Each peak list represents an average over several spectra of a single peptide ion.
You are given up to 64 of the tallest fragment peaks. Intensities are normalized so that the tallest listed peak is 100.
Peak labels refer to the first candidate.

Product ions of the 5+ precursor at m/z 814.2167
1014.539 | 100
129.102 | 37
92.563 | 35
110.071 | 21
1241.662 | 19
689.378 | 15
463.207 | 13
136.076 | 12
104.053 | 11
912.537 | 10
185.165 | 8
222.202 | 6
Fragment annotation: 1014.539: y8 | 110.071: imm(H) | 1241.662: y10 | 689.378: y5 | 463.207: y3 | 104.053: imm(M) | 912.537: b10
Plausible peptides:
#1 KIIVACGGAVATSTMAAEEIKELC[+57.0215]QNHNIPVELIQC[+57.0215]R	weak, 60%
#2 anything else	weak, 40%

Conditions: The biological source of the sample is Escherichia coli. The fragments were produced by HCD.